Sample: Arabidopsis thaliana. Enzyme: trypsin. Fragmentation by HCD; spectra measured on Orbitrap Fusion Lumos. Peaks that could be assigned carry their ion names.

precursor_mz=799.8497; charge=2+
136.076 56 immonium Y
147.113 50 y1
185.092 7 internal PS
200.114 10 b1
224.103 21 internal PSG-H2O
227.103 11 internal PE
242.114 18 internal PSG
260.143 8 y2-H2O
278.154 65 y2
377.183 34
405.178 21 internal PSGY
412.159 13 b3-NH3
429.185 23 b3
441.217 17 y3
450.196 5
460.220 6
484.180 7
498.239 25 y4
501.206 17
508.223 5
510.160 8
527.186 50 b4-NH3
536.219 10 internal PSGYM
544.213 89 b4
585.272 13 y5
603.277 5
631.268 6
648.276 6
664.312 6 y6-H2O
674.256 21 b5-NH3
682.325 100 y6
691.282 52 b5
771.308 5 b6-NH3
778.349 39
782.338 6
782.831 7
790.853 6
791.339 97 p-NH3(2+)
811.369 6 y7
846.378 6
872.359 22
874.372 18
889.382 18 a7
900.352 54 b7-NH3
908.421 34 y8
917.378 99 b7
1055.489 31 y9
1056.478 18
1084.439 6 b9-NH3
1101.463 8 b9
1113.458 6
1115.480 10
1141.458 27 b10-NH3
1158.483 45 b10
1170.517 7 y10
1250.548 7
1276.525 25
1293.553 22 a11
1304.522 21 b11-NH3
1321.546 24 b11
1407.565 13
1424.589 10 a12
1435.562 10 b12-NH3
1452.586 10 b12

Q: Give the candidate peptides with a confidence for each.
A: [+43.0058]-RNDDFPEPSGYMK
Estimated confidence: highly likely

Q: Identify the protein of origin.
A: AT4G23670 protein (At4g23670, Q9SUR0), residues 123 to 135; the same sequence is also encoded elsewhere (other genes: 1).